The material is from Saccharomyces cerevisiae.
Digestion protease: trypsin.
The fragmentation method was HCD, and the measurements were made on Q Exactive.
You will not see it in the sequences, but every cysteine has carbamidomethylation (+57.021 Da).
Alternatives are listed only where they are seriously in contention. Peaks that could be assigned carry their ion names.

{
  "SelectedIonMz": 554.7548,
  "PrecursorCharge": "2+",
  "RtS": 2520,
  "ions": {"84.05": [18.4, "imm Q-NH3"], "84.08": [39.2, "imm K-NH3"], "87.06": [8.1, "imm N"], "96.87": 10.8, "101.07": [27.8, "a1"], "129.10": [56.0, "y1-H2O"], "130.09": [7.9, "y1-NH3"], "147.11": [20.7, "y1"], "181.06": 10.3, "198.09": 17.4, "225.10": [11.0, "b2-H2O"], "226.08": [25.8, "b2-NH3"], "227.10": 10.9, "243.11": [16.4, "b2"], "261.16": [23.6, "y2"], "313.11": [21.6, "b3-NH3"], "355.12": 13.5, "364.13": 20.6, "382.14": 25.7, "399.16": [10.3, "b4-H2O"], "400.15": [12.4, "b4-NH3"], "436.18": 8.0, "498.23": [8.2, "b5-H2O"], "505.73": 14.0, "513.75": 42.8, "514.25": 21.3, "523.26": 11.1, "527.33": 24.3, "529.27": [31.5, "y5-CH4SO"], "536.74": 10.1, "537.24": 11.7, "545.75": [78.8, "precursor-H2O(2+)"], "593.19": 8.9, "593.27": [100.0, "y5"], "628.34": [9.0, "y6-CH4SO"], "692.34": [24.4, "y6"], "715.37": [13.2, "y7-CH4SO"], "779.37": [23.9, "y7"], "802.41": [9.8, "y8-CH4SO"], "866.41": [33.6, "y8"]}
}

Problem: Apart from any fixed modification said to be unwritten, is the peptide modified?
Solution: Yes. Reportable: oxidation on M7.

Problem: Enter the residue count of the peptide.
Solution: It contains 10 residues.

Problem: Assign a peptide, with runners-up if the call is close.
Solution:
1. QNSSVGM(ox)QNK (0.99)

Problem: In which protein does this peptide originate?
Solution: m7GpppN-mRNA hydrolase (DCP2, P53550), residues 605 to 614.

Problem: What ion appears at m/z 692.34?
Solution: m/z 692.34 represents y6, namely the last 6 residues (VGMQNK), charge 1+.

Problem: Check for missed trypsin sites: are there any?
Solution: No.